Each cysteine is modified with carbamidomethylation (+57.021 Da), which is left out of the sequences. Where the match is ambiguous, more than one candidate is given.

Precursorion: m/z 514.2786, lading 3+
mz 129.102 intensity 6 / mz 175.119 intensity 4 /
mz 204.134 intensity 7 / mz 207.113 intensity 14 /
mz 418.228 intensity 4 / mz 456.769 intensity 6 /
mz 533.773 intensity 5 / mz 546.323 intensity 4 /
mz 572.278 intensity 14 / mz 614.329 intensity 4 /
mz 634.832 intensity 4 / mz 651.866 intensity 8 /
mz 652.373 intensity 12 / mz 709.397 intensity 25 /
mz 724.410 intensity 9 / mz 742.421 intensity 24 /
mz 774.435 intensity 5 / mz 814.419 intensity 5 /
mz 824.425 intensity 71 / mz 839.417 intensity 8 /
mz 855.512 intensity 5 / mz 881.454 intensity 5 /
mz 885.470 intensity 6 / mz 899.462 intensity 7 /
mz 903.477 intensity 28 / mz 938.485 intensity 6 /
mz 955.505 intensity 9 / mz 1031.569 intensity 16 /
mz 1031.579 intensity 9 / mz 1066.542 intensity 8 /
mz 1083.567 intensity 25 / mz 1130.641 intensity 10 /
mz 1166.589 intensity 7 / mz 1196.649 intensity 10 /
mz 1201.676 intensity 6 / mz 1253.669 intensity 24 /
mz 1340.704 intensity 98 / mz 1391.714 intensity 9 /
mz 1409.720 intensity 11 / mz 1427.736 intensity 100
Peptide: LSSGIQVQRPGAGDR (confidence 0.99)
Mods: none
Formula: C63H109N23O22
Calculated monoisotopic mass: 1539.8118 Da
Precursor error: +1.4 ppm
Matched intensity: 50%
Cleavages seen: 8 of 14
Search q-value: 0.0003
From protein: RRM domain-containing protein (CHLRE_10g462250v5, A0A2K3DBZ4)
Protein positions: 262-276
Observed mass: 1539.814 Da
Explained peaks:
m/z 175.119: y1
m/z 533.773: y10-NH3(2+)
m/z 572.278: y6
m/z 839.417: y8-NH3
m/z 938.485: y9-NH3
m/z 955.505: y9
m/z 1066.542: y10-NH3
m/z 1083.567: y10
m/z 1196.649: y11
m/z 1253.669: y12
m/z 1340.704: y13
m/z 1409.720: y14-H2O
m/z 1427.736: y14

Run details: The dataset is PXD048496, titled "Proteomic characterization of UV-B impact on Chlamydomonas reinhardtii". Species sampled: Chlamydomonas reinhardtii. Experimental condition: material: cells, membrane-enriched pellet; treatment: control (UV-B blocked); time: 16 h; medium: High Salt Medium. Protein cleavage by trypsin. Instrument of acquisition: Q Exactive HF.